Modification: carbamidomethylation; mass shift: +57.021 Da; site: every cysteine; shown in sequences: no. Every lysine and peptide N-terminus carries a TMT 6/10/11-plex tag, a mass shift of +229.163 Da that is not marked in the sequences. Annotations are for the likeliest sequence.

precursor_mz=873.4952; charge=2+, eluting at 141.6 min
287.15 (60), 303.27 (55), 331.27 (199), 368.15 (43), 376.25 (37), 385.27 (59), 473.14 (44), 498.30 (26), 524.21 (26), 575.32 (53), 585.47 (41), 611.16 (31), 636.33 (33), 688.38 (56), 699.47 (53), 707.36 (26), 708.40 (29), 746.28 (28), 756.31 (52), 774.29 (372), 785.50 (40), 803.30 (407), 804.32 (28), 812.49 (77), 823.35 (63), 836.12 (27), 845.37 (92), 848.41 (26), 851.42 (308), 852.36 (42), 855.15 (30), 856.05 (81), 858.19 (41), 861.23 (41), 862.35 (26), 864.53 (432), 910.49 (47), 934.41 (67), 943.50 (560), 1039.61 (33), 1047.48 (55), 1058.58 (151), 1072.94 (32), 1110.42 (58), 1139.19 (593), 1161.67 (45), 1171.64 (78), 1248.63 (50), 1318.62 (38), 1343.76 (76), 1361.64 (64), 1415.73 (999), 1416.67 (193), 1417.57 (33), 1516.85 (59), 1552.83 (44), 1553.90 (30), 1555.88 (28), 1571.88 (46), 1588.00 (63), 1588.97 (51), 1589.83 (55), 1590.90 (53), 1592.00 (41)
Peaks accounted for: 385.27 is y3 +PLR; 498.30 is y4 +L; 585.47 is y5 +S; 812.49 is y7 +LN; 943.50 is y8 +M; 1058.58 is y9 +D; 1171.64 is y10 +I; 1318.62 is y11 +F; 1415.73 is y12 +P; 708.40 is y12²⁺; 331.27 is b1 +T; 575.32 is b3 +PF; 688.38 is b4 +I; 803.30 is b5 +D; 934.41 is b6 +M; 1047.48 is b7 +L; 1161.67 is b8 +N; 1248.63 is b9 +S; 1361.64 is b10 +L; 1571.88 is b12 +PL; 368.15 is y3-NH3; 785.50 is b5-H2O; 1343.76 is b10-H2O; 303.27 is a1; 864.53 is p-H2O²⁺; 804.32 is b5+i; 1416.67 is y12+i
Putative peptide: TPFIDMLNSLPLR - high
Molecular formula: C77[13C]4H133N18[15N]O21S | Monoisotopic mass: 1744.9749 Da | Share of listed intensity explained: 59% | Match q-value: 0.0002 | Source protein: Non-lysosomal glucosylceramidase (Gba2, Q69ZF3) | Residues: 126-138 | Organism: Mus musculus | Observed mass: 1744.976 Da | Residues the ladder does not order: P11-L12

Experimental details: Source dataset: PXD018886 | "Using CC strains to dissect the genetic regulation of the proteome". Biological source: Mus musculus. Experimental condition: material: liver; strain: Collaborative Cross inbred strains (mixed); mixed: 10 Collaborative Cross mice of both sexes plus pooled reference channel. Proteins were proteolysed with trypsin. Acquisition: CID on Orbitrap Fusion Lumos. MS2 resolution: low (0.5 m/z tolerance).